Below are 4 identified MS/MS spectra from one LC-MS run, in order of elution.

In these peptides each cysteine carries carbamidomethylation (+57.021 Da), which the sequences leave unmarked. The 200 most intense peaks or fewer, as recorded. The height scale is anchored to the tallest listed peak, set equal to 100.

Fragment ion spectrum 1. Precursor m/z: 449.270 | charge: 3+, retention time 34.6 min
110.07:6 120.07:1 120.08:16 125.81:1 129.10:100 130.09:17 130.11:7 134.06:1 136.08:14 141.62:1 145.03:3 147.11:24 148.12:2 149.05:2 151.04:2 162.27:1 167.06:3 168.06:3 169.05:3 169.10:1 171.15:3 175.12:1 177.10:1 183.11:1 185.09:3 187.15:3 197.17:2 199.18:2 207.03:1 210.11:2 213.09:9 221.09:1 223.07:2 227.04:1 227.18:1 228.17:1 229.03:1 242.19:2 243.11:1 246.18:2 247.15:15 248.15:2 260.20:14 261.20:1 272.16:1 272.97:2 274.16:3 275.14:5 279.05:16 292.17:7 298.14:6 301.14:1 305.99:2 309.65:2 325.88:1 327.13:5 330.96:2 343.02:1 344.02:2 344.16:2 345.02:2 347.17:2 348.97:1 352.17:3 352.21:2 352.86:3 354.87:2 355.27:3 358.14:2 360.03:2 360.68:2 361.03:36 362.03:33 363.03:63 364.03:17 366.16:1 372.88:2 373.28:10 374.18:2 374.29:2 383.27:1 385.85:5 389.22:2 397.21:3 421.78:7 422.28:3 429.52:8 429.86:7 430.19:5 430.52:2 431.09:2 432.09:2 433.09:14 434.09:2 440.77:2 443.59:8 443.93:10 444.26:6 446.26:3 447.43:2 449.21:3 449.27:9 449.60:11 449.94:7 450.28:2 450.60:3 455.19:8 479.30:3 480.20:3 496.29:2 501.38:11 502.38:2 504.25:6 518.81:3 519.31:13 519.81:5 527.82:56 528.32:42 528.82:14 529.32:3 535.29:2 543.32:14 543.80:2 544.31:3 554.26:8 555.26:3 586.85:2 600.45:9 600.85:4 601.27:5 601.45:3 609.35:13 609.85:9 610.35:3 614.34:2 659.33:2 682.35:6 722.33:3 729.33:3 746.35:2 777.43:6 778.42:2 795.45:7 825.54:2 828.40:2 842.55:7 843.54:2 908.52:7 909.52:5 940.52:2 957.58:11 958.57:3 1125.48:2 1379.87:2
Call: KYPDNQVKLLK
Confidence: high
Molecular formula: C62H104N16O17
Calculated mass: 1344.7765 Da
Fragment assignments: 129.10 y1-18 | 130.09 y1-17 | 130.11 y1-18 iso1 | 136.08 Y immonium | 147.11 y1 | 148.12 y1 iso1 | 187.15 y3^2+ | 242.19 y2-18 | 260.20 y2 | 261.20 y2 iso1 | 274.16 b2-18 | 275.14 b2-17 | 292.17 b2 | 301.14 b5-17^2+ | 309.65 b5^2+ | 327.13 PDN internal | 352.21 y9^3+ | 355.27 y3-18 | 358.14 DNQ internal | 373.28 y3 | 374.29 y3 iso1 | 389.22 b3 | 421.78 y7^2+ | 422.28 y7^2+ iso1 | 443.59 precursor-17^3+ | 443.93 precursor-17^3+ iso1 | 444.26 precursor-17^3+ iso2 | 455.19 PDNQ internal | 479.30 y8^2+ | 501.38 y4 | 502.38 y4 iso1 | 504.25 b4 | 518.81 y9-18^2+ | 519.31 y9-17^2+ | 519.81 y9-17^2+ iso1 | 527.82 y9^2+ | 528.32 y9^2+ iso1 | 528.82 y9^2+ iso2 | 529.32 y9^2+ iso3 | 535.29 b9-17^2+ | 543.80 b9^2+ | 554.26 PDNQV internal | 555.26 PDNQV internal iso1 | 600.45 y5 | 601.27 b5-17 | 601.45 y5 iso1 | 609.35 y10^2+ | 609.85 y10^2+ iso1 | 610.35 y10^2+ iso2 | 729.33 b6-17 | 746.35 b6 | 828.40 b7-17 | 842.55 y7 | 957.58 y8

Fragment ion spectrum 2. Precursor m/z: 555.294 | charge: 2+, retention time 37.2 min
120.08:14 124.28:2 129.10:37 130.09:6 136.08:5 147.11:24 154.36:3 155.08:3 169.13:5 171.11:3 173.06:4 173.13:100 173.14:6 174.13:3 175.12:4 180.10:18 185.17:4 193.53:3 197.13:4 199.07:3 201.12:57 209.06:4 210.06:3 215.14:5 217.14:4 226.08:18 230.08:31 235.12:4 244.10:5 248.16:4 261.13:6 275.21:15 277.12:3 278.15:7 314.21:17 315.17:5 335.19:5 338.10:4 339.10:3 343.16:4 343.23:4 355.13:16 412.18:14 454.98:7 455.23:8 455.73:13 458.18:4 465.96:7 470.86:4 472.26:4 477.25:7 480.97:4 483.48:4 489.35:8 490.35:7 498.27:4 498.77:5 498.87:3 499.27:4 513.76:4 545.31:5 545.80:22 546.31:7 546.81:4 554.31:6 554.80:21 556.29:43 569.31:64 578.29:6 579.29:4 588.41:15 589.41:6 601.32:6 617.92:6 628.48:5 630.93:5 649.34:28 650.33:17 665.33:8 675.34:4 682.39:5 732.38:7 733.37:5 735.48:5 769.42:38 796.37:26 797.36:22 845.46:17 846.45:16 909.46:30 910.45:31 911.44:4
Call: TVLM[+15.9949]ATAQMK
Confidence: high
Molecular formula: C46H84N12O15S2
Calculated mass: 1108.5621 Da
Fragment assignments: 129.10 y1-18 | 130.09 y1-17 | 147.11 y1 | 173.13 a2 | 174.13 a2 iso1 | 201.12 b2 | 261.13 y2-17 | 278.15 y2 | 314.21 b3 | 455.23 y8^2+ | 477.25 y4 | 578.29 y5 | 649.34 y6 | 732.38 y7-64 | 796.37 y7 | 845.46 y8-64 | 909.46 y8

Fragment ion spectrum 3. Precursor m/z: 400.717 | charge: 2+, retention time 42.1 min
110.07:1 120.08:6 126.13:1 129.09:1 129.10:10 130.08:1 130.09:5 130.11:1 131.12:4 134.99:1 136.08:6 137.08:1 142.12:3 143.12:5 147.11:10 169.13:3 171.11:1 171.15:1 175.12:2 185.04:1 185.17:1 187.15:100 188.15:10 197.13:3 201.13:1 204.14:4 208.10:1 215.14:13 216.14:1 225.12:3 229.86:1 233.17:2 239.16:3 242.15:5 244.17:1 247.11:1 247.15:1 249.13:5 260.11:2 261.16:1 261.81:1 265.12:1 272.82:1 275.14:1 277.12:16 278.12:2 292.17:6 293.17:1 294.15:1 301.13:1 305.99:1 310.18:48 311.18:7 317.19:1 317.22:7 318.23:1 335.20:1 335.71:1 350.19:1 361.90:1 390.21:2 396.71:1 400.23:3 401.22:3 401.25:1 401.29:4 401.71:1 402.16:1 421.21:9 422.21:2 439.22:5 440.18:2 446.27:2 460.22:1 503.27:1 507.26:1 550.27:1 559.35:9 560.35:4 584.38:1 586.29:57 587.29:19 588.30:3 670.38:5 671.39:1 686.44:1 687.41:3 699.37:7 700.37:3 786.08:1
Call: TLFEYK
Confidence: high
Molecular formula: C39H57N7O11
Calculated mass: 799.4116 Da
Fragment assignments: 120.08 F immonium | 129.10 y1-18 | 130.09 y1-17 | 130.11 y1-18 iso1 | 136.08 Y immonium | 137.08 Y immonium iso1 | 147.11 y1 | 187.15 a2 | 188.15 a2 iso1 | 197.13 b2-18 | 215.14 b2 | 216.14 b2 iso1 | 233.17 LF-28 internal | 249.13 FE-28 internal | 261.16 LF internal | 277.12 FE internal | 278.12 FE internal iso1 | 292.17 y2-18 | 310.18 y2 | 311.18 y2 iso1 | 350.19 y5^2+ | 390.21 LFE internal | 421.21 y3-18 | 422.21 y3-18 iso1 | 439.22 y3 | 586.29 y4 | 587.29 y4 iso1 | 588.30 y4 iso2 | 699.37 y5 | 700.37 y5 iso1

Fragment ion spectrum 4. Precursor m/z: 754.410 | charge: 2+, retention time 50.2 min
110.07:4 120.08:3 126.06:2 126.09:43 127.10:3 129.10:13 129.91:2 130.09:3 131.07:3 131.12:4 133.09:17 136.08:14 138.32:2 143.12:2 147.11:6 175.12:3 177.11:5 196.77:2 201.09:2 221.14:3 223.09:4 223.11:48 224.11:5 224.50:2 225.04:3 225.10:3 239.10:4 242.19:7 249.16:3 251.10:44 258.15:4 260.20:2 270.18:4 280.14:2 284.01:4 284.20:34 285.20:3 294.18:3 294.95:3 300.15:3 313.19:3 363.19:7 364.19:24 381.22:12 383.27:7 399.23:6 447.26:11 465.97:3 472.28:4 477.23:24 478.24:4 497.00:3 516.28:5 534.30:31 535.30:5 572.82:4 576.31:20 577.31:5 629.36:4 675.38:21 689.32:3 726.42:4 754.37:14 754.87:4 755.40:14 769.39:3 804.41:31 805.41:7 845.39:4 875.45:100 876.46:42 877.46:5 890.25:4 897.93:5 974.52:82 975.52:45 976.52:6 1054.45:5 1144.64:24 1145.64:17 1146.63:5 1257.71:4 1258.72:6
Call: SYLK[+42.0106]VAEVVNSEK
Confidence: high
Molecular formula: C67H110N16O23
Calculated mass: 1506.7930 Da
Fragment assignments: 126.09 K(ac)-17 immonium | 127.10 K(ac)-17 immonium iso1 | 129.10 y1-18 | 130.09 y1-17 | 136.08 Y immonium | 143.12 K(ac) immonium | 147.11 y1 | 201.09 AE internal | 223.11 a2 | 224.11 a2 iso1 | 242.19 K[+42.0106]V-28 internal | 251.10 b2 | 258.15 y2-18 | 270.18 K[+42.0106]V internal | 284.20 LK[+42.0106] internal | 285.20 LK[+42.0106] internal iso1 | 363.19 y3 | 364.19 b3 | 383.27 LK[+42.0106]V internal | 399.23 VAEV internal | 447.26 YLK[+42.0106] internal | 477.23 y4 | 478.24 y4 iso1 | 516.28 b4-18 | 534.30 b4 | 535.30 b4 iso1 | 572.82 y10^2+ | 576.31 y5 | 577.31 y5 iso1 | 629.36 y11^2+ | 675.38 y6 | 804.41 y7 | 805.41 y7 iso1 | 875.45 y8 | 876.46 y8 iso1 | 877.46 y8 iso2 | 974.52 y9 | 975.52 y9 iso1 | 976.52 y9 iso2 | 1144.64 y10 | 1145.64 y10 iso1 | 1257.71 y11

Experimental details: In terms of species, the sample is from Homo sapiens. The proteins underwent trypsin digestion. How were the ions fragmented? By HCD.